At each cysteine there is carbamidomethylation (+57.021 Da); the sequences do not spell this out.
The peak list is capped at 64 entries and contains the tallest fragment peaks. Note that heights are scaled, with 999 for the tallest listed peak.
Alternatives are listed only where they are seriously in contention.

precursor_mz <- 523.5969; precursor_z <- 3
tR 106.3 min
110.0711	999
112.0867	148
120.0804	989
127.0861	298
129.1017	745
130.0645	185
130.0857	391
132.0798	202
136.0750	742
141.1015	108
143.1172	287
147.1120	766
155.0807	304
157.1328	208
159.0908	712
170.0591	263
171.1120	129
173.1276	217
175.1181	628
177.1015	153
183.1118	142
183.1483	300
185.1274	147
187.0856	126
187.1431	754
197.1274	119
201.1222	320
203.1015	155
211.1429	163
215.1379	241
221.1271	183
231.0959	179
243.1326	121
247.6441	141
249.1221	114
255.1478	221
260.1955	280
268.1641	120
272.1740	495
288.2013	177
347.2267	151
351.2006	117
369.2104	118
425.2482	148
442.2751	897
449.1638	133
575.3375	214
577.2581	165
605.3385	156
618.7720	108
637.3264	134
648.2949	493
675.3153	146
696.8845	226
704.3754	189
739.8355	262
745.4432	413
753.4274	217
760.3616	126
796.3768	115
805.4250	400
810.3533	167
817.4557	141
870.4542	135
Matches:
1. WFDHIQHYPGIR, probability 0.90
Modified residues: none | Formula: C75H101N21O17 | Monoisotopic mass: 1567.7684 Da | Mass error: +0.3 ppm | Intensity explained: 33% | Bonds covered: 5 of 11 | Protein: Eukaryotic translation elongation factor 1 epsilon 1 (EEF1E1, A0A671VQ13) | Organism: Sparus aurata | Measured neutral mass: 1567.769 Da
Fragment annotation:
110.0711: imm H
120.0804: imm F
442.2751: y4
136.0750: imm Y
159.0908: imm W
175.1181: y1
288.2013: y2
810.3533: b6-NH3
605.3385: y5
112.0867: imm R-NH3
425.2482: y4-NH3
870.4542: y7
268.1641: internal PGI
Likely co-fragmented peptide: KAFDDAITELDSIK [z=3] - y1 147.1120, y2 260.1955, y3 347.2267, y5 575.3375, b5 577.2581, b6 648.2949, y6 704.3754, y7 805.4250

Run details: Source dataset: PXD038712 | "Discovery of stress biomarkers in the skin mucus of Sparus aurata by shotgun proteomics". The analysed material came from Sparus aurata. Skin mucus diluted, solubilised with DTT/EDTA buffer, cleaned up with a 2D clean-up kit, SP3 preparation, trypsin/LysC digestion; nanoLC C18 (50 cm) on Q Exactive, positive DDA top-10 HCD. The peptides come from proteins digested with trypsin. What were the spectra measured on? Q Exactive.